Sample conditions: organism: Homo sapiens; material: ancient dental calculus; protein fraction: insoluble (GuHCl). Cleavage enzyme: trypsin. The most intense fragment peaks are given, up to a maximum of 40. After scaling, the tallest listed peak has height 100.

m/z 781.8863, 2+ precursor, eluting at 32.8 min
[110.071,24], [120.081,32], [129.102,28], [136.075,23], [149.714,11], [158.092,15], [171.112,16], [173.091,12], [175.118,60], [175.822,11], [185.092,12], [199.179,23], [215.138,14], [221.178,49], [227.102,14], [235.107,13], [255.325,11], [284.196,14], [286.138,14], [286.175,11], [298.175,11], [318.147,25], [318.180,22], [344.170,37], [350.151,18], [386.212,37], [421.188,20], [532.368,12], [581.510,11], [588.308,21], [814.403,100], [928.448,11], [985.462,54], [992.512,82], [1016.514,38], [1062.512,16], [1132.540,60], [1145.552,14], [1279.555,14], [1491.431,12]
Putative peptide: IGIM(+15.99)FGNPETTPGGR (confidence 99%)
Modifications: oxidation on M4
Error: +1.4 ppm
Explained intensity: 45%
Bond coverage: 9 of 14
Order not fixed by the main ion series: I1-G2, P8-E9, P12-G14
What each peak is:
- 175.118: y1+
- 386.212: y4+
- 588.308: y6+
- 814.403: y8+
- 928.448: y9+
- 985.462: y10+
- 1132.540: y11+
- 171.112: b2+
- 284.196: b3+
- 158.092: y1-NH3+
- 227.102: int(PE)
- 318.147: int(GIM(+15.99))
- 120.081: F immonium